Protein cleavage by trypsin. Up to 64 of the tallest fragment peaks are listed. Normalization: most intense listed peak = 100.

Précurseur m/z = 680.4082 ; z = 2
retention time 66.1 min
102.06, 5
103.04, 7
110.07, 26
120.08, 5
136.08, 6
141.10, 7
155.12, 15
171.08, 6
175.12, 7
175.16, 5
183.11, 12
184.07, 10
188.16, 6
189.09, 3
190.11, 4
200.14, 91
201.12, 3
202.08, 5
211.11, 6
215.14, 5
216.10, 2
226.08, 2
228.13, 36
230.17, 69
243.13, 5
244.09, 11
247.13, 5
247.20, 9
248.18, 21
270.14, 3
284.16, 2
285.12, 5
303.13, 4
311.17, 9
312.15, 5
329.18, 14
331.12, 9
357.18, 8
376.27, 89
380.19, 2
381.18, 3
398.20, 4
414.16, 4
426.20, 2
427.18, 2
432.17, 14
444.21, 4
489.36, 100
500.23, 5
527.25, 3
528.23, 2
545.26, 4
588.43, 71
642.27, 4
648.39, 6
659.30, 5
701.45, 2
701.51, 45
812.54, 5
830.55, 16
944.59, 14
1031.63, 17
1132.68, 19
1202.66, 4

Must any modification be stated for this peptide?
Reportable modification: yes; a TMT 6/10/11-plex tag on K10.

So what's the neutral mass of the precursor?
The value is 1358.802 Da, the product of (m/z − 1.00728) and 2.

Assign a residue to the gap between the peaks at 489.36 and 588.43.
Taking the difference yields 99.07, in agreement with valine (V), residue mass 99.07.

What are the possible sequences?
NITSNELVLK[TMT6plex]
Confidence: 0.99

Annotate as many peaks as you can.
| m/z | ion |
|---|---|
| 376.27 | y1 |
| 489.36 | y2 |
| 588.43 | y3 |
| 701.51 | y4 |
| 830.55 | y5 |
| 944.59 | y6 |
| 1031.63 | y7 |
| 1132.68 | y8 |
| 228.13 | b2 |
| 329.18 | b3 |
| 659.30 | b6 |
| 812.54 | y5-H2O |
| 211.11 | b2-NH3 |
| 311.17 | b3-H2O |
| 312.15 | b3-NH3 |
| 398.20 | b4-H2O |
| 642.27 | b6-NH3 |
| 200.14 | a2 |
| 171.08 | internal TS-H2O |
| 184.07 | internal SN-H2O |
| 189.09 | internal TS |
| 202.08 | internal SN |
| 215.14 | internal IT |
| 216.10 | internal NE-CO |
| 226.08 | internal NE-H2O |
| 243.13 | internal EL |
| 244.09 | internal NE |
| 285.12 | internal TSN-H2O |
| 303.13 | internal TSN |
| 331.12 | internal SNE |
| 357.18 | internal NEL |
| 432.17 | internal TSNE |
| 444.21 | internal SNEL |
| 102.06 | imm E |
| 230.17 | cleaved tag |